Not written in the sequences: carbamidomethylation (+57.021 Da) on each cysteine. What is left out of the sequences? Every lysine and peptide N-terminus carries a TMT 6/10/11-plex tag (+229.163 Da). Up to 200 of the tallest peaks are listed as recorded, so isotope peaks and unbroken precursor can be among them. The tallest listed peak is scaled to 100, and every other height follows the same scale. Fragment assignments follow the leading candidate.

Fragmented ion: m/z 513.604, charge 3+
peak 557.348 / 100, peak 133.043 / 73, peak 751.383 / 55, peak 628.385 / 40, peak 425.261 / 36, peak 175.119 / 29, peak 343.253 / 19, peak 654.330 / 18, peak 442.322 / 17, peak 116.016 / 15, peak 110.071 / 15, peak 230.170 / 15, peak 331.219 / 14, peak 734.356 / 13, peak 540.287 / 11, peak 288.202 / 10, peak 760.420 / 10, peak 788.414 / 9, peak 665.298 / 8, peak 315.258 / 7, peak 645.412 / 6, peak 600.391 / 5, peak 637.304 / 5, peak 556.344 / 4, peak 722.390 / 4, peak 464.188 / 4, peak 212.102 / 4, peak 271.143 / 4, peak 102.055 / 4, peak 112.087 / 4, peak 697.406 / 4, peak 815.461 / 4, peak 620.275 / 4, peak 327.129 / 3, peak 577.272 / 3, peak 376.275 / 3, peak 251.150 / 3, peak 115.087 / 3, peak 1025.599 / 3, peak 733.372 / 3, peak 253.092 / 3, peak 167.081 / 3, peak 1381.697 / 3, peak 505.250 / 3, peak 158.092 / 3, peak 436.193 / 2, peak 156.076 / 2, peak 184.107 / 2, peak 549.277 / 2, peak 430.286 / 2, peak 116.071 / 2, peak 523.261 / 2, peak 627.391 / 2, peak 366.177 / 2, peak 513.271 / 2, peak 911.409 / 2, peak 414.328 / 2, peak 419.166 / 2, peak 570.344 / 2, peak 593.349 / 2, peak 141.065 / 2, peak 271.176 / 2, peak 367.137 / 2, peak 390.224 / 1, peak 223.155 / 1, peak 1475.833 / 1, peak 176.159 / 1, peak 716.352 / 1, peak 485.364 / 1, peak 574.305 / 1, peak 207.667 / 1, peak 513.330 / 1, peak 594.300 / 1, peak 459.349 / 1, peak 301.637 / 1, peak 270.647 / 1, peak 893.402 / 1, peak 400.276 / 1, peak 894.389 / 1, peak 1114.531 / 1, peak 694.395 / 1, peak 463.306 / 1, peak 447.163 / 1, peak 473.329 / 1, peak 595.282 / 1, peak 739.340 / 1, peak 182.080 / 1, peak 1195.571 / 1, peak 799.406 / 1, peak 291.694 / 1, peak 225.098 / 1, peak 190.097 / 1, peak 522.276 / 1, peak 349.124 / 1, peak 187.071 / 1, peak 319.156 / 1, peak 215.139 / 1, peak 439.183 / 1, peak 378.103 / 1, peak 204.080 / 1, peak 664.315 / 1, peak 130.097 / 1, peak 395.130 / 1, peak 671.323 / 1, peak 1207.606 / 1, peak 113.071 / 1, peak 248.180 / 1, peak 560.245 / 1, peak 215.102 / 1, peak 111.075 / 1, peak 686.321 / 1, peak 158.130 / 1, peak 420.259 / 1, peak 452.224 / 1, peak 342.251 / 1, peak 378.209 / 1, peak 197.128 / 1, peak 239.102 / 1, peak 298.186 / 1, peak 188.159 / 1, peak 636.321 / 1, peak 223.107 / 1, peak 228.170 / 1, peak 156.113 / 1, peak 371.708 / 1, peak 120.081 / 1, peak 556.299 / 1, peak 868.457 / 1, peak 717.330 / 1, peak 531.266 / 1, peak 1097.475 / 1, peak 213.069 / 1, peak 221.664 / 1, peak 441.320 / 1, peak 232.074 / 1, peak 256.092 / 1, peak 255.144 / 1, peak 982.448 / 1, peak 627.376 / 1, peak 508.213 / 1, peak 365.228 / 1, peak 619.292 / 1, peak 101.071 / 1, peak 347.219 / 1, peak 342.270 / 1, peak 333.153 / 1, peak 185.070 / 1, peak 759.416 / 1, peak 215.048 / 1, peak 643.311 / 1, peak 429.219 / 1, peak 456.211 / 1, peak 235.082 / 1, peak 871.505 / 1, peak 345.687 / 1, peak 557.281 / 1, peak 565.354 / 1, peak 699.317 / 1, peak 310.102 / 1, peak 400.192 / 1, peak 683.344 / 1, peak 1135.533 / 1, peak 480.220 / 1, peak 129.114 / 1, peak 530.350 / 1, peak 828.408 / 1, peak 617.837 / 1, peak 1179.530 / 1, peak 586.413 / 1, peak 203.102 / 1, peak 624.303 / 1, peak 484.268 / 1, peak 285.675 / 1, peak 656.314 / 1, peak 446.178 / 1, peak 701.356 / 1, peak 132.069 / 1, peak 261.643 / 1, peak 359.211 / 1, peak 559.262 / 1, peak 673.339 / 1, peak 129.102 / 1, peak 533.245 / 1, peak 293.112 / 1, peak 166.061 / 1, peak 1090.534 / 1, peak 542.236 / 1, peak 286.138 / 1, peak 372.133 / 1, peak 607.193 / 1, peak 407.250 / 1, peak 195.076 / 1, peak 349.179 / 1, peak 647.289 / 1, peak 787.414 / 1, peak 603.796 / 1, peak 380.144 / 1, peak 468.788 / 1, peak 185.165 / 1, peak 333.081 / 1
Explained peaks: 175.119 = y1 +R | 288.202 = y2 +L | 425.261 = y3 +H | 540.287 = y4 +D | 270.647 = y4(2+) | 654.330 = y5 +N | 751.383 = y6 +P | 911.409 = y7 +C | 456.211 = y7(2+) | 982.448 = y8 +A | 1097.475 = y9 +D | 343.253 = b1 +L | 442.322 = b2 +V | 557.348 = b3 +D | 628.385 = b4 +A | 788.414 = b5 +C | 1114.531 = b8 +PND | 158.092 = y1-NH3 | 271.176 = y2-NH3 | 407.250 = y3-H2O | 522.276 = y4-H2O | 523.261 = y4-NH3 | 261.643 = y4-H2O(2+) | 636.321 = y5-H2O | 637.304 = y5-NH3 | 319.156 = y5-NH3(2+) | 733.372 = y6-H2O | 734.356 = y6-NH3 | 893.402 = y7-H2O | 894.389 = y7-NH3 | 315.258 = a1 | 414.328 = a2 | 600.391 = a4 | 760.420 = a5 | 184.107 = internal PN-CO | 187.071 = internal DA | 204.080 = internal AC-CO | 212.102 = internal PN | 215.102 = internal VD | 223.155 = internal HL-CO | 225.098 = internal DH-CO | 232.074 = internal AC | 251.150 = internal HL | 253.092 = internal DH | 286.138 = internal VDA | 327.129 = internal PND | 366.177 = internal DHL | 367.137 = internal NDH | 372.133 = internal CPN | 464.188 = internal PNDH | 480.220 = internal NDHL | 577.272 = internal PNDHL | 110.071 = imm(H) | 112.087 = imm(R-NH3) | 129.114 = imm(R) | 133.043 = imm(C(cam)) | 230.170 = cleaved tag | 111.075 = imm(H) isotope
Best match: LVDACPNDHLR
Conf.: secure, 99%
Could also be: none in contention
Theoretical neutral mass: 1537.7874 Da
From protein: Autophagy-related protein 2 (NEMVEDRAFT_v1g216254, A7SRE1)
Residues: 603-613
Order taken from the database: none

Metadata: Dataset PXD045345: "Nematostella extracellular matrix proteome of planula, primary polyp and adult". The sample is from Nematostella vectensis. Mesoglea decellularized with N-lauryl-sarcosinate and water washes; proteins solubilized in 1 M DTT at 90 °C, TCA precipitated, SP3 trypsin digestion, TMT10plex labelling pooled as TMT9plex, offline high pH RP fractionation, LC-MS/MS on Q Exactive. The sample: material: decellularized mesoglea (extracellular matrix). Enzyme: trypsin. These spectra were measured on Q Exactive.